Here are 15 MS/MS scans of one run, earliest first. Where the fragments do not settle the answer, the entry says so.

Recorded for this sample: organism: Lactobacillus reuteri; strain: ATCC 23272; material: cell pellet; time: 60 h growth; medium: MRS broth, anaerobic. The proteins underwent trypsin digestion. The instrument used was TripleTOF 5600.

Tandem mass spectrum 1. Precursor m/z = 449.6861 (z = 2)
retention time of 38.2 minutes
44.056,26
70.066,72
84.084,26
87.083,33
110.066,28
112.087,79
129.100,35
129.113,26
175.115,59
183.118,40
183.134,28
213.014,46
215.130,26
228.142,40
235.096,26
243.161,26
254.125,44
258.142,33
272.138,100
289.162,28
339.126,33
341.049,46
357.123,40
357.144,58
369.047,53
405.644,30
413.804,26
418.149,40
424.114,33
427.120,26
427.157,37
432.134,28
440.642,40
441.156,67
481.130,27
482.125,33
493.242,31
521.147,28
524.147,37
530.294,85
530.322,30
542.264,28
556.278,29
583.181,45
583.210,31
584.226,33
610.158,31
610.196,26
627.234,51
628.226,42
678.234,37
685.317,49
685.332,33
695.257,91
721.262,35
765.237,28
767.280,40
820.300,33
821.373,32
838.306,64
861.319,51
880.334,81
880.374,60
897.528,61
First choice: none found
Observed mass: 897.358 Da

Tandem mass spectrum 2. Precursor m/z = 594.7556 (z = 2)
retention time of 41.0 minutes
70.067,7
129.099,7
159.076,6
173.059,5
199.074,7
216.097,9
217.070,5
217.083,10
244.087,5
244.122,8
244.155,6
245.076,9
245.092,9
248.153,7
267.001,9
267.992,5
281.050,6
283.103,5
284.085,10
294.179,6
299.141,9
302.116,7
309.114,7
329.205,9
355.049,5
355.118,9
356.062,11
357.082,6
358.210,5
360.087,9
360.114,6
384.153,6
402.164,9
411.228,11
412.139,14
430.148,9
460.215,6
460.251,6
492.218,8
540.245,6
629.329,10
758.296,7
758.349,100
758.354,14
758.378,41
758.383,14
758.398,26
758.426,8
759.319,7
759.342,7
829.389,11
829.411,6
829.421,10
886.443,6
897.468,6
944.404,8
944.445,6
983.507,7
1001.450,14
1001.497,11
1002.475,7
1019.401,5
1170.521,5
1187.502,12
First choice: DEDAEDGVNPK
Confidence in the match: good
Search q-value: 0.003; From protein: Dipeptidase (Lreu_1827, A5VMJ2); Position in protein: 28-38; Observed mass: 1187.497 Da
Annotated peaks:
70.067,imm P
217.083,a2+
245.076,b2+
358.210,y3+
360.114,b3+
629.329,y6+
758.378,y7+
829.411,y8+
944.445,y9+

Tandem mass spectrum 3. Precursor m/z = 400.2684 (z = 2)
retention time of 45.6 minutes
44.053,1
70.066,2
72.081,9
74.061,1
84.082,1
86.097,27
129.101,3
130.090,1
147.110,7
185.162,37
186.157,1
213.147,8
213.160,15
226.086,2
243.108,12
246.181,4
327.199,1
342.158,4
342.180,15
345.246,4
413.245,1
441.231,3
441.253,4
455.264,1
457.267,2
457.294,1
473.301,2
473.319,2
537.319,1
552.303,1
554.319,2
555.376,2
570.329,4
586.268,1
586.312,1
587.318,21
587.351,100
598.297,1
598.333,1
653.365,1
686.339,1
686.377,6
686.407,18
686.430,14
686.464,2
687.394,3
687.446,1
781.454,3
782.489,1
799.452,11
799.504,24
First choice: no reliable match
Observed mass: 798.522 Da

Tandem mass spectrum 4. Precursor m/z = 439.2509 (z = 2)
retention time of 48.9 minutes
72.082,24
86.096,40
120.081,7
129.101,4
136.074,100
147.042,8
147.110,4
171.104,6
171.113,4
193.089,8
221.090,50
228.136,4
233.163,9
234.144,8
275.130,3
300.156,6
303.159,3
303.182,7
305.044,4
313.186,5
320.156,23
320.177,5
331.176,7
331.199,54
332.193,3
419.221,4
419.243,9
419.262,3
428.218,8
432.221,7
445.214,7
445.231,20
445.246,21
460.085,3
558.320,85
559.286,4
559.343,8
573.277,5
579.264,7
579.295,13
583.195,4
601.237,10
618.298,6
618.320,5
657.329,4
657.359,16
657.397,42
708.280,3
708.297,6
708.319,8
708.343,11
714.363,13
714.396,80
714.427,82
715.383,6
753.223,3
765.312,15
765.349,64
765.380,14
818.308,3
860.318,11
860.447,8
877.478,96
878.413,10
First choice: no peptide assigned
Observed mass: 876.487 Da

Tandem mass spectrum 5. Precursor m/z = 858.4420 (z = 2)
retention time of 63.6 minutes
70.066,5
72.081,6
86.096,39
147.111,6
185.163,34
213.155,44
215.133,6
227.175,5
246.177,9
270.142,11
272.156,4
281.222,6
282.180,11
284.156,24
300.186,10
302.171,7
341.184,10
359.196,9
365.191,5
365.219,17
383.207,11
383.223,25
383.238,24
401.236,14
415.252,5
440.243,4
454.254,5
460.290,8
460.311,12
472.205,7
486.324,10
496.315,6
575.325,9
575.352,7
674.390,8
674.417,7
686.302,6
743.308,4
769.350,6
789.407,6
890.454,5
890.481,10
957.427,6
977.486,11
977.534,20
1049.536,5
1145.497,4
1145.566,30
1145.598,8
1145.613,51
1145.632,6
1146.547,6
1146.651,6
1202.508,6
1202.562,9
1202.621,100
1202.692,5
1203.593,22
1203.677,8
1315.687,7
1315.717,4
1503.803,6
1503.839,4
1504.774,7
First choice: no confident match
Observed mass: 1714.869 Da

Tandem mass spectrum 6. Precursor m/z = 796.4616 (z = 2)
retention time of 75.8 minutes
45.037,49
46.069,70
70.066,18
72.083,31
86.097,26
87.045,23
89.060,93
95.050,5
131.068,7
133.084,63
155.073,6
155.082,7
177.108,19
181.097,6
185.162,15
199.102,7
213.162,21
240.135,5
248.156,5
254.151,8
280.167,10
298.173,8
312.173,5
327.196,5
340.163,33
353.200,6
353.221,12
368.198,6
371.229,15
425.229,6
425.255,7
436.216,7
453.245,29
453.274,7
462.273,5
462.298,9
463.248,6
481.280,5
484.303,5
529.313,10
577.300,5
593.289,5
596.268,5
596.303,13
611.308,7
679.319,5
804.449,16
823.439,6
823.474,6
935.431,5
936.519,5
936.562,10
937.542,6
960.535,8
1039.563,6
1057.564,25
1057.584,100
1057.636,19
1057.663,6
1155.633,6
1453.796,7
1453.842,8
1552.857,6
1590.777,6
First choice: unidentified
Observed mass: 1590.909 Da
A peptide near this m/z would explain some peaks: VLISAPAGNIPTVVPGVNLDTLTK (3+), giving b2+ 213.162, y2+ 248.156, y4+ 462.298, y7+ 804.449, b9+ 823.474, b10+ 936.562, y9+ 960.535, y10+ 1057.584, y14+ 1453.842

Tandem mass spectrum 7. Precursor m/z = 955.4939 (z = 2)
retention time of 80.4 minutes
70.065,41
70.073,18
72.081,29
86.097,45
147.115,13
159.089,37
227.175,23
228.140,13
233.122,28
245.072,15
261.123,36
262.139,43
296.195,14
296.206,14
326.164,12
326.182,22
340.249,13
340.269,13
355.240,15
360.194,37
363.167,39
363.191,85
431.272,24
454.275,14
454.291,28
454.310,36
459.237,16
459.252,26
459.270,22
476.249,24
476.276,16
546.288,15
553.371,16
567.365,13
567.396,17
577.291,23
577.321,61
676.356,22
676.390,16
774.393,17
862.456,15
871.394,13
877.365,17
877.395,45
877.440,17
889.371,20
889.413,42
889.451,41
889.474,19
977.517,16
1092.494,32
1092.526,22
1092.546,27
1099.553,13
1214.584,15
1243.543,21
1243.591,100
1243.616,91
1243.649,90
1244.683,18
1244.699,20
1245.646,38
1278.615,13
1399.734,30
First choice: unknown
Observed mass: 1908.973 Da

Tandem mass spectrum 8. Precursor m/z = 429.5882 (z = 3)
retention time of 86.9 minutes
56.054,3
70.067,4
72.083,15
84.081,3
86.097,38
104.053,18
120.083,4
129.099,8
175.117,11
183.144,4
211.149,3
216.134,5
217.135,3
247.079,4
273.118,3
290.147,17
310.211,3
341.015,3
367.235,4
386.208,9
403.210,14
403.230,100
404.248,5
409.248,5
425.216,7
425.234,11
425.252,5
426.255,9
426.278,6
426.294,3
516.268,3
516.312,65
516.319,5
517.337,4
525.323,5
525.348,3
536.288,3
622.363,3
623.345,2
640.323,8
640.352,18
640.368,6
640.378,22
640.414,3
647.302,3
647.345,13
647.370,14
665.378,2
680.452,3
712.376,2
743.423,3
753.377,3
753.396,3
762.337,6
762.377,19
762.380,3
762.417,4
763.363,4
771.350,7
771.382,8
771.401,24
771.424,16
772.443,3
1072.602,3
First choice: GMRKAQVIDLR
Confidence in the match: speculative
Observed mass: 1285.743 Da
Annotated peaks:
72.083,imm V
84.081,imm K-NH3
86.097,imm L/I
104.053,imm M
175.117,y1+
386.208,b7++
403.230,y3+
516.312,y4+
743.423,y6+
753.396,b7-H2O+
771.424,b7+

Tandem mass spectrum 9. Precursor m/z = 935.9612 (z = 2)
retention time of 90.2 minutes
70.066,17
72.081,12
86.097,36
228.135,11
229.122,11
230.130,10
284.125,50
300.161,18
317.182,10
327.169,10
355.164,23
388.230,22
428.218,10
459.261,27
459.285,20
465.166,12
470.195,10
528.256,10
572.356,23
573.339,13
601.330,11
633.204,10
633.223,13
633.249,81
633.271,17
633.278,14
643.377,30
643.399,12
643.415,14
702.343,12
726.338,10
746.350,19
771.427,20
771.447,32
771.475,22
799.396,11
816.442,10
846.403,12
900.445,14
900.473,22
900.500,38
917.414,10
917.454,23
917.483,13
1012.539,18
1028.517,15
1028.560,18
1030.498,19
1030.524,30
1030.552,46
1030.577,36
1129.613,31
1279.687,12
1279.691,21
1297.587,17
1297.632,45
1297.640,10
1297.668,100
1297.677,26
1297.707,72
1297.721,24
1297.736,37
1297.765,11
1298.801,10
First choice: IWNNTDVKPNDGLVTGK
Confidence in the match: fair
Observed mass: 1869.908 Da
Annotated peaks:
70.066,imm P
72.081,imm V
86.097,imm L/I
300.161,b2+
528.256,b4+
726.338,b6-H2O+
900.473,y9+
1028.560,y10+
1297.632,b11+

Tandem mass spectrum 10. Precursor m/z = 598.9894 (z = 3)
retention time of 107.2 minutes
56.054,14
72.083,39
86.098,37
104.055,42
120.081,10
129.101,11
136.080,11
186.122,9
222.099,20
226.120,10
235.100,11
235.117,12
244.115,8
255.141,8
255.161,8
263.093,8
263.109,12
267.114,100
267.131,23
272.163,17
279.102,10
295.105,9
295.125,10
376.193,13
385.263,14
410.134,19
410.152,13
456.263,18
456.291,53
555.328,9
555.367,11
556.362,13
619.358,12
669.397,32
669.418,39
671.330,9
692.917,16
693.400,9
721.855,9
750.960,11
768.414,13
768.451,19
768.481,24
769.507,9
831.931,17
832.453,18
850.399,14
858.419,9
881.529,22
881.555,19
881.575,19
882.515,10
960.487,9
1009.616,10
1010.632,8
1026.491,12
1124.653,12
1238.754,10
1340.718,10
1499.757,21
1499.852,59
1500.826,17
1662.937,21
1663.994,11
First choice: unidentified
Observed mass: 1793.946 Da

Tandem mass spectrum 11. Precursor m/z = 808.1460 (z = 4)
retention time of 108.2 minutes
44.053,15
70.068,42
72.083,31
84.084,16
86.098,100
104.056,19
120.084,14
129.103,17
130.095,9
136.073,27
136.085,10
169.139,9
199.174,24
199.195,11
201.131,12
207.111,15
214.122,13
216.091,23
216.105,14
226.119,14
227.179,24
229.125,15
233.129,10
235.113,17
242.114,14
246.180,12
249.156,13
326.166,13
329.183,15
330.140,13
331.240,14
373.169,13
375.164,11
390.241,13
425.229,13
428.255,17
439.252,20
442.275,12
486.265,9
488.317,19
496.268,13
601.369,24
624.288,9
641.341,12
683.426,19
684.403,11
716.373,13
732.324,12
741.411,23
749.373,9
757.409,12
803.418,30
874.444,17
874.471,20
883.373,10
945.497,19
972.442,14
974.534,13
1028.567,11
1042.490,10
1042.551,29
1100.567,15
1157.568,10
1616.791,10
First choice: unidentified
Observed mass: 3228.555 Da

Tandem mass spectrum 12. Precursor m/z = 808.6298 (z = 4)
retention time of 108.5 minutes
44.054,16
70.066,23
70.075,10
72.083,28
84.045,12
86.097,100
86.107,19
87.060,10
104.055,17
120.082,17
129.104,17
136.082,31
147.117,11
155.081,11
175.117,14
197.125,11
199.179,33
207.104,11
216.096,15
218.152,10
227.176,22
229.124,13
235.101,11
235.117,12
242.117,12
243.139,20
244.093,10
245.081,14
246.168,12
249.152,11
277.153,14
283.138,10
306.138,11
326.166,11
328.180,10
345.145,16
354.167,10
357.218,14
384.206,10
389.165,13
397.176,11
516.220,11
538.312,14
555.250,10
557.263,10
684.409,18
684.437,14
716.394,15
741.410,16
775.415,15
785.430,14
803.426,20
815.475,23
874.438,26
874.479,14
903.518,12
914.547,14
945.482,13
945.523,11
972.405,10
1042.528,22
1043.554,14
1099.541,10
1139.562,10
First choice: no confident match
Observed mass: 3230.490 Da

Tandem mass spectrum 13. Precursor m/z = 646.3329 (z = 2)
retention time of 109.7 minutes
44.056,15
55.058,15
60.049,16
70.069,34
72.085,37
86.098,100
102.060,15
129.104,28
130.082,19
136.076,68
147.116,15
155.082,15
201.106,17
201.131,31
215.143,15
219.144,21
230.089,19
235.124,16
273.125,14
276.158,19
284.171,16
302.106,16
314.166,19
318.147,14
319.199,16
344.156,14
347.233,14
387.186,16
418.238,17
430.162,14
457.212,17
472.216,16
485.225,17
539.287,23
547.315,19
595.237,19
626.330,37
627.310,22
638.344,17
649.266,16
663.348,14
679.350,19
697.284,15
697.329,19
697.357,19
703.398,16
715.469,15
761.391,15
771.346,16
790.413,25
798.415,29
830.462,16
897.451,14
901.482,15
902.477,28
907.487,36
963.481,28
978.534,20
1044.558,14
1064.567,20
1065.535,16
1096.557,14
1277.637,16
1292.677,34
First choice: not identified
Observed mass: 1290.651 Da

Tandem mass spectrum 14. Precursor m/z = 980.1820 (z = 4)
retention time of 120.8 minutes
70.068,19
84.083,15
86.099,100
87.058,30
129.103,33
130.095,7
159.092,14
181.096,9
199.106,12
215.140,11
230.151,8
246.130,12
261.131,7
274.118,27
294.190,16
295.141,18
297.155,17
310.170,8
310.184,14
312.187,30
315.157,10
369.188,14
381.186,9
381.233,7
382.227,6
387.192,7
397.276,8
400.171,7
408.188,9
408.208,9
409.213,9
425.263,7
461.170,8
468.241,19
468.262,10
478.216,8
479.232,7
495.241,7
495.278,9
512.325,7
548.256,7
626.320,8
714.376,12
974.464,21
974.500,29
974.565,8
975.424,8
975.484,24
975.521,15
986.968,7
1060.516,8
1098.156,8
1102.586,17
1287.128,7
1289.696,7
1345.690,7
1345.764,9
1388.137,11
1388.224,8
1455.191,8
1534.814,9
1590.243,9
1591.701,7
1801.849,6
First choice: no peptide assigned
Observed mass: 3916.699 Da

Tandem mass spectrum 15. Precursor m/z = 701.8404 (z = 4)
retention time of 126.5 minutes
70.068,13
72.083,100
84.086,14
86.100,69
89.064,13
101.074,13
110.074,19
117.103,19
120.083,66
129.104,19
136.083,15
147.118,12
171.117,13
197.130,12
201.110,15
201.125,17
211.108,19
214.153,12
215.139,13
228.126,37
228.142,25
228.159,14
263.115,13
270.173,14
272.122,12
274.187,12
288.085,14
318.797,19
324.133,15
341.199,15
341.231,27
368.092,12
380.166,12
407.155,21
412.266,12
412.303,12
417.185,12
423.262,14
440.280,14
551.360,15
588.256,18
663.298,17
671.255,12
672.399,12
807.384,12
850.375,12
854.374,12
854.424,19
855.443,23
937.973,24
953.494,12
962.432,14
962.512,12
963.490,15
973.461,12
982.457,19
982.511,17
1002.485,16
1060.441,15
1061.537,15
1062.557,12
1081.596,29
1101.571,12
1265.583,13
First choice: VAGIKVFMDGSISGETAYNTDPYPSGK
Confidence in the match: tentative
Observed mass: 2803.332 Da
Annotated peaks:
70.068,imm P
72.083,imm V
84.086,imm K-NH3
86.100,imm L/I
120.083,imm F
129.104,y1-H2O+
136.083,imm Y
147.118,y1+
171.117,b2+
228.142,b3+
341.231,b4+
551.360,b6-NH3+
962.512,b19-NH3++